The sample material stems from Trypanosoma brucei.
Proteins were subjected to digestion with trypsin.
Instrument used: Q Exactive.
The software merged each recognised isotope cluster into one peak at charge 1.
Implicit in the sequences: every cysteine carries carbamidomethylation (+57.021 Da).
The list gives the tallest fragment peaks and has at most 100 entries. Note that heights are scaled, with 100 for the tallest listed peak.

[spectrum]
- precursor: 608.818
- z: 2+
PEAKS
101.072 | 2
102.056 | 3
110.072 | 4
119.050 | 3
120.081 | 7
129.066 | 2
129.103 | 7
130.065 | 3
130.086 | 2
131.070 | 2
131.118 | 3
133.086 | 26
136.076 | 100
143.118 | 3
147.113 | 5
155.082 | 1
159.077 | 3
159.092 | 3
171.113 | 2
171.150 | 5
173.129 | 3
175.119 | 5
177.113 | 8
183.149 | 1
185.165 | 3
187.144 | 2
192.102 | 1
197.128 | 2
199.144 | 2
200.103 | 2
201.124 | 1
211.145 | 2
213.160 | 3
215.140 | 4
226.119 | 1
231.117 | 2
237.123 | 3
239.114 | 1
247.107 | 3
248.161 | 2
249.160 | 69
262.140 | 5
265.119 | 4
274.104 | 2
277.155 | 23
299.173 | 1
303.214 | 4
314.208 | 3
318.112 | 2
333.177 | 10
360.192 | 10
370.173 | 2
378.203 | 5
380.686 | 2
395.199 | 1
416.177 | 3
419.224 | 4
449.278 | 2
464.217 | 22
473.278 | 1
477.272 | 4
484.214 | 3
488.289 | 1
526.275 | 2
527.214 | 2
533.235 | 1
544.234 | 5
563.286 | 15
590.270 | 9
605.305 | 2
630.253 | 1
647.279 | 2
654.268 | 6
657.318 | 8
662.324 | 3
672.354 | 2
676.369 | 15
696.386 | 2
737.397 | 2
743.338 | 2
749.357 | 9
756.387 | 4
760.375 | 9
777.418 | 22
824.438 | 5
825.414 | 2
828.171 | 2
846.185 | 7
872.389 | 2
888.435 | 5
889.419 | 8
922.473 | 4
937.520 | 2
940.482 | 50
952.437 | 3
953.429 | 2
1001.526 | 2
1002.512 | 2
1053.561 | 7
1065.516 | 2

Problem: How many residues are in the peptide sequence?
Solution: 10 residues.

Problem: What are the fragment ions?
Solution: {"129.103": "y1-H2O+", "130.086": "y1-NH3+", "136.076": "immonium Y", "147.113": "y1+", "185.165": "int(LV-CO)", "187.144": "int(TL-CO)", "197.128": "int(TL-H2O)", "213.160": "int(LV)", "215.140": "int(TL)", "231.117": "int(VM)", "237.123": "int(YT-CO)", "247.107": "int(YT-H2O)", "249.160": "a2+", "262.140": "y2+", "265.119": "int(YT)", "277.155": "b2+", "314.208": "int(TLV)", "318.112": "int(MAD)", "333.177": "y3+", "360.192": "int(LYT-H2O)", "378.203": "int(LYT)", "464.217": "y4+", "477.272": "int(YTLV)", "563.286": "y5+", "676.369": "y6+", "777.418": "y7+", "922.473": "y8-H2O+", "940.482": "y8+", "1053.561": "y9+"}

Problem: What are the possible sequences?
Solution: YLYTLVMADK
Assignment confidence: almost certain

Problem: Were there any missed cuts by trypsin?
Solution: No.

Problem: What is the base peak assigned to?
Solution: The signal at m/z 136.076 is annotated immonium Y: the immonium ion of tyrosine.

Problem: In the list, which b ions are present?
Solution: b2.

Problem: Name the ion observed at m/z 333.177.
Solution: Ion y3+ is the peak at m/z 333.177: the last 3 residues (ADK), charge 1+.